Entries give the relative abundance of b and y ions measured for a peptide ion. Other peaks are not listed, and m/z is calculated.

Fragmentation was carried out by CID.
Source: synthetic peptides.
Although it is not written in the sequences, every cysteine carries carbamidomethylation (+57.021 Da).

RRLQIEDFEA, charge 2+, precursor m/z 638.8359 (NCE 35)
219.098	1	y2+
313.210	1	b2+
334.222	1	b5++
366.166	1	y3+
398.743	11	b6++
426.294	1	b3+
456.257	100	b7++
481.193	1	y4+
529.791	3	b8++
554.352	1	b4+
560.785	1	y9++
594.312	15	b9++
610.235	2	y5+
667.436	1	b5+
723.320	1	y6+
796.479	1	b6+
851.378	1	y7+
911.506	1	b7+
964.462	1	y8+
1058.574	1	b8+
1120.563	1	y9+

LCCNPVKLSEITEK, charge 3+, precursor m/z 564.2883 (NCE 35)
189.105	1	y3++
274.122	8	b2+
276.155	1	y2+
310.169	1	y5++
353.685	1	y6++
377.203	2	y3+
410.227	1	y7++
434.153	1	b3+
436.710	1	b7++
474.274	6	y8++
490.287	4	y4+
493.252	3	b8++
523.808	1	y9++
536.768	3	b9++
548.196	3	b4+
572.335	3	y10++
601.289	2	b10++
619.330	4	y5+
629.356	6	y11++
645.248	1	b5+
657.831	1	b11++
706.362	10	y6+
708.355	1	b12++
709.371	100	y12++
744.317	5	b6+
789.387	55	y13++
819.446	8	y7+
872.412	2	b7+
947.541	4	y8+
985.496	1	b8+
1046.609	1	y9+
1072.528	1	b9+
1143.662	1	y10+
1201.570	1	b10+
1257.705	1	y11+
1314.654	1	b11+

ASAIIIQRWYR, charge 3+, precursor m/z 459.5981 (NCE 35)
159.076	5	b2+
175.119	1	y1+
230.114	2	b3+
338.182	1	y2+
340.685	2	y4++
343.198	5	b4+
404.714	2	y5++
427.266	3	b8++
461.256	1	y6++
517.798	42	y7++
520.306	1	b9++
524.262	2	y3+
569.366	1	b6+
574.340	20	y8++
601.838	1	b10++
609.859	100	y9++
653.375	14	y10++
680.363	1	y4+
697.424	1	b7+
853.525	1	b8+
1039.605	1	b9+

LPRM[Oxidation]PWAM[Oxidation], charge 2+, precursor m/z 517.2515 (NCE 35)
166.053	25	y1+
211.144	2	b2+
237.090	28	y2+
306.170	1	b5++
367.245	8	b3+
399.210	9	b6++
412.183	1	y6++
423.170	5	y3+
434.729	29	b7++
460.710	100	y7++
520.222	1	y4+
611.333	2	b5+
667.258	4	y5+
797.413	45	b6+
823.359	12	y6+
868.450	59	b7+
920.412	7	y7+

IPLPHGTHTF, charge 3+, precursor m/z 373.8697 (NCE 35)
166.086	3	y1+
211.144	3	b2+
253.124	1	y4++
267.134	2	y2+
279.674	2	b5++
281.635	1	y5++
308.184	1	b6++
324.228	1	b3+
350.164	2	y6++
358.708	2	b7++
398.690	4	y7++
404.193	1	y3+
421.281	1	b4+
427.238	3	b8++
455.233	5	y8++
503.759	100	y9++
562.262	1	y5+
615.361	1	b6+
699.321	1	y6+
796.374	3	y7+
853.468	1	b8+
909.458	1	y8+

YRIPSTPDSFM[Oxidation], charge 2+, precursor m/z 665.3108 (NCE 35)
313.122	12	y2+
320.172	26	b2+
400.154	5	y3+
408.224	1	b7++
433.256	46	b3+
509.254	1	b9++
515.181	1	y4+
530.309	5	b4+
582.788	14	b10++
612.233	100	y5+
617.341	14	b5+
713.281	12	y6+
718.388	91	b6+
800.313	2	y7+
815.441	2	b7+
897.366	50	y8+
930.468	13	b8+
1010.450	17	y9+
1017.500	16	b9+
1164.568	31	b10+

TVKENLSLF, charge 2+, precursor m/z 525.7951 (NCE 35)
166.086	27	y1+
201.123	3	b2+
279.170	24	y2+
329.218	1	b3+
343.198	1	b6++
366.202	1	y3+
386.714	1	b7++
425.737	5	y7++
443.256	37	b8++
458.261	1	b4+
475.271	1	y8++
479.286	1	y4+
572.304	1	b5+
593.329	1	y5+
685.388	4	b6+
722.372	1	y6+
772.420	38	b7+
850.467	8	y7+
885.504	100	b8+
949.535	1	y8+

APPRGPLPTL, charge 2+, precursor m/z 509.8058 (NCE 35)
169.097	10	b2+
233.150	4	y2+
240.140	1	b5++
266.150	1	b3+
330.202	63	y3+
345.208	1	b7++
377.235	1	y7++
393.735	18	b8++
422.251	9	b4+
425.761	9	y8++
443.286	1	y4+
444.259	49	b9++
474.287	55	y9++
479.272	2	b5+
540.339	1	y5+
576.325	1	b6+
597.361	4	y6+
689.409	100	b7+
753.462	2	y7+
786.462	1	b8+
850.515	67	y8+
887.510	2	b9+
947.567	1	y9+

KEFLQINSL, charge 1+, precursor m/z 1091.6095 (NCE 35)
333.177	1	y3+
405.213	3	b3+
446.261	1	y4+
518.297	20	b4+
574.320	8	y5+
646.356	25	b5+
687.404	6	y6+
759.440	100	b6+
834.472	6	y7+
873.483	43	b7+
960.515	49	b8+
963.515	5	y8+

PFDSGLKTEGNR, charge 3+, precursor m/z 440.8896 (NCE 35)
145.085	1	y2++
173.595	1	y3++
175.119	1	y1+
238.117	1	y4++
245.128	8	b2+
288.640	6	y5++
346.183	15	y3+
352.688	7	y6++
360.155	17	b3+
373.198	2	b7++
409.230	2	y7++
423.721	4	b8++
447.187	1	b4+
475.226	14	y4+
481.257	49	y9++
488.243	3	b9++
504.209	2	b5+
516.753	1	b10++
538.770	66	y10++
573.775	2	b11++
576.274	32	y5+
612.304	100	y11++
617.293	11	b6+
704.369	3	y6+
745.388	9	b7+
817.453	1	y7+
846.436	1	b8+
874.474	1	y8+
961.506	1	y9+
975.478	1	b9+
1032.500	1	b10+
1076.533	1	y10+

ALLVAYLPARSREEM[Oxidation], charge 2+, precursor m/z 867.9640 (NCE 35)
295.096	1	y2+
298.213	6	b3+
397.281	3	b4+
424.138	1	y3+
447.709	1	y7++
468.318	5	b5+
496.235	1	y8++
552.777	2	y9++
580.240	1	y4+
631.381	14	b6+
634.309	1	y10++
656.398	17	b12++
667.272	4	y5+
669.827	2	y11++
719.361	3	y12++
720.920	24	b13++
744.465	8	b7+
785.441	100	b14++
823.373	3	y6+
832.445	1	y14++
841.518	2	b8+
894.410	1	y7+
912.555	1	b9+
991.463	6	y8+
1068.656	7	b10+
1104.547	2	y9+
1155.688	2	b11+
1267.610	1	y10+
1311.790	1	b12+
1338.647	1	y11+
1437.715	1	y12+
1440.832	1	b13+
1550.800	1	y13+
1569.875	1	b14+